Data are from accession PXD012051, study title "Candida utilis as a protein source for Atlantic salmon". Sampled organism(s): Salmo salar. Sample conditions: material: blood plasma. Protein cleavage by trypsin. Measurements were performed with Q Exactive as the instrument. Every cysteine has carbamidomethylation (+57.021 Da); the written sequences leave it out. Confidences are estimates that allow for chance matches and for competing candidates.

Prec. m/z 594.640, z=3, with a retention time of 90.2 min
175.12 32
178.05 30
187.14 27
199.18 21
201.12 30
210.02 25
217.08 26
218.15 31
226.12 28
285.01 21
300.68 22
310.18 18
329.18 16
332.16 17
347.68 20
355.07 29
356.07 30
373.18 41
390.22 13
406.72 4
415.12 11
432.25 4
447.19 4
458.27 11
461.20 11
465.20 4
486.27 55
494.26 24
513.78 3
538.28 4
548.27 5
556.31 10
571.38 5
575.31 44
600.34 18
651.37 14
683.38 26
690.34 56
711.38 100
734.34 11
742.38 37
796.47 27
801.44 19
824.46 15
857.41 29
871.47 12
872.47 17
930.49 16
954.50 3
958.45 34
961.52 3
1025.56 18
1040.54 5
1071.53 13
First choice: SERIPQLTDFTFEAK
Posterior probability: 0.99
Modified residues: none | Bond coverage: 9 of 14 | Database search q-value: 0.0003 | Source protein: Complement C3 (LOC106569365, A0A1S3LZ12) | Residues: 1308-1322
Ions assigned:
ion	m/z
y2	218.15
y4	494.26
y6	742.38
y7	857.41
y8	958.45
y9	1071.53
b2	217.08
b3	373.18
b4	486.27
b6	711.38
b7	824.46
b9	1040.54
y2-NH3	201.12
y3-H2O	329.18
b6-NH3^2	347.68
a4	458.27
a6	683.38
a7	796.47
internal PQ	226.12
internal TDFT	465.20